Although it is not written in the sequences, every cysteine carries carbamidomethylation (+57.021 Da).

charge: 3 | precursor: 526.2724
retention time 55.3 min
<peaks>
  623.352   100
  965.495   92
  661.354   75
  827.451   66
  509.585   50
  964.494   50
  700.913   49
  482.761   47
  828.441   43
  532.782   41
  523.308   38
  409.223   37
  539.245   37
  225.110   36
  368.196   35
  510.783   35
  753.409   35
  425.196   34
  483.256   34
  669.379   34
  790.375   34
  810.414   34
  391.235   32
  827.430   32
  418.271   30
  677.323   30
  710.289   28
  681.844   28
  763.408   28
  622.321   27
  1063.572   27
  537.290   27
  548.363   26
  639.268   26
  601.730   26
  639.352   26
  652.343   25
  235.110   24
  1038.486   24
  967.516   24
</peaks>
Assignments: y3 at 409.223, y5 at 623.352, y7 at 827.451, y8 at 964.494, y8²⁺ at 482.761, y9 at 1063.572, y6-NH3 at 753.409, y7-NH3 at 810.414, y11-NH3²⁺ at 652.343, b4-H2O at 425.196, b8-NH3 at 790.375, b10-NH3 at 1038.486
Peptide matches: {"GQAWAVHGFTIAYR": 0.90}
Modifications: none; Theoretical neutral mass: 1575.7946 Da; Precursor mass error: +0.5 ppm; Matched intensity: 34%; Bond coverage: 5 of 13; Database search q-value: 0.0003; Protein match: Uncharacterized protein (BJG266_LOCUS16869, A0A814I444)

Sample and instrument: Sample species: Adineta vaga. Sample details: material: whole animal soluble protein extract. The proteins were cleaved with trypsin. The spectra were recorded on timsTOF Pro.